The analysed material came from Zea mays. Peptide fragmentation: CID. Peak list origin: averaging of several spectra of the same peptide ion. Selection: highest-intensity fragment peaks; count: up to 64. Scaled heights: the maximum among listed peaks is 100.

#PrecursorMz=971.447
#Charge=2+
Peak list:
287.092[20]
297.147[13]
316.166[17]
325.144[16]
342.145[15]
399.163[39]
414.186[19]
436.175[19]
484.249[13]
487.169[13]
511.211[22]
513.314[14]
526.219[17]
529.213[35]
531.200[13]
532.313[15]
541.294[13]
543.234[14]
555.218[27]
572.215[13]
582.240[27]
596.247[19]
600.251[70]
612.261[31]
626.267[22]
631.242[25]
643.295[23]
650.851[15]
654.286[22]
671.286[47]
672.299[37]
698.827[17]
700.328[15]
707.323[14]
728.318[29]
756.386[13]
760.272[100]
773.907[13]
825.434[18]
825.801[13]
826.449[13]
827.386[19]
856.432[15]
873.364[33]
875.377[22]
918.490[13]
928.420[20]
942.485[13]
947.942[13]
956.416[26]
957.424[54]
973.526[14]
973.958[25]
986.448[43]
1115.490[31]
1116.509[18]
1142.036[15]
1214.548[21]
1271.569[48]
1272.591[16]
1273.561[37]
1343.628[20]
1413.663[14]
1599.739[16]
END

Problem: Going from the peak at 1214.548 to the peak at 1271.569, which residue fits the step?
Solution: Taking the difference yields 57.021, in agreement with glycine (G), residue mass 57.021.

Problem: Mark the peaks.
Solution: 342.145 = y3+ +EGH | 399.163 = y4+ +G | 631.242 = y6+ +TM | 760.272 = y7+ +E | 873.364 = y8+ +L | 986.448 = y9+ +L | 1115.490 = y10+ +E | 1214.548 = y11+ +V | 1271.569 = y12+ +G | 1413.663 = y14+ +AA | 707.323 = y14++ | 1599.739 = y16+ +GE | 529.213 = b6+ | 600.251 = b7+ +A | 671.286 = b8+ +A | 728.318 = b9+ +G | 827.386 = b10+ +V | 956.416 = b11+ +E | 325.144 = b4-H2O+ | 511.211 = b6-H2O+ | 582.240 = b7-H2O+ | 643.295 = a8+ | 928.420 = a11+ | 672.299 = b8+ 13C | 1116.509 = y10+ 13C | 1272.591 = y12+ 13C

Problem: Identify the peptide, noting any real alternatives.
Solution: GGDLGEAAGVELLETMGEGH
Assignment confidence: almost certain
Other contenders: none

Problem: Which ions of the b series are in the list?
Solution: b6, b7, b8, b9, b10 and b11.